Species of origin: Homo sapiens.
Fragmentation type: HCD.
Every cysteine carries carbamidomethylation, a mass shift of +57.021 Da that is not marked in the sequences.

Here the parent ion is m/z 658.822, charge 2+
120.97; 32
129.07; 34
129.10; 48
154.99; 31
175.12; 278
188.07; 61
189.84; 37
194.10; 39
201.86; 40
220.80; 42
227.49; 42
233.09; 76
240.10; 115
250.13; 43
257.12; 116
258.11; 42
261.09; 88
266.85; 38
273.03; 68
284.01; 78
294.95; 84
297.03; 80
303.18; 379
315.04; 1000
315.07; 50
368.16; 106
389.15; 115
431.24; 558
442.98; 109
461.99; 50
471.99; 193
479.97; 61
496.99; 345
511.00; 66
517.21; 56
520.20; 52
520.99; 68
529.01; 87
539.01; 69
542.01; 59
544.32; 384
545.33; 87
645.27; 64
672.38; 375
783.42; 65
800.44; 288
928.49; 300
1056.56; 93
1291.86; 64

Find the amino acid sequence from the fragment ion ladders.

Precursor m/z 658.822 at 2+ works out to 1315.629 Da neutral mass.

y series, read from the C-terminus, starting from water plus a proton (19.018):
y1 175.12: +156.10 = R
y2 303.18: +128.06 = Q
y3 431.24: +128.06 = Q
y4 544.32: +113.08 = L/I
y5 672.38: +128.06 = Q
y6 800.44: +128.06 = Q
y7 928.49: +128.05 = Q
y8 1056.56: +128.07 = Q
Last y ion to whole peptide (MH+): 260.08 = a gap consistent with E + M

Reading from the N-terminal end, the b series starts at a proton (1.007):
b2 261.09: +260.08 = a gap consistent with E + M
b3 389.15: +128.06 = Q
b4 517.21: +128.06 = Q
b5 645.27: +128.06 = Q

Combined: [gap 260.08]QQQQLQQR. These steps give only the mass of each gap. I and L are not distinguished.

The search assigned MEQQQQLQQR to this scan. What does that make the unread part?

260.08 = ME (calculated 260.083)
Total: 1315.630 Da calculated, 1315.629 Da from the precursor.

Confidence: 0.99
Assigned peaks: 175.12 is y1+, 233.09 is a2+, 240.10 is EQ-H2O internal, 257.12 is QQ internal, 258.11 is EQ internal, 261.09 is b2+, 303.18 is y2+, 389.15 is b3+, 431.24 is y3+, 517.21 is b4+, 544.32 is y4+, 645.27 is b5+, 672.38 is y5+, 800.44 is y6+, 928.49 is y7+, 1056.56 is y8+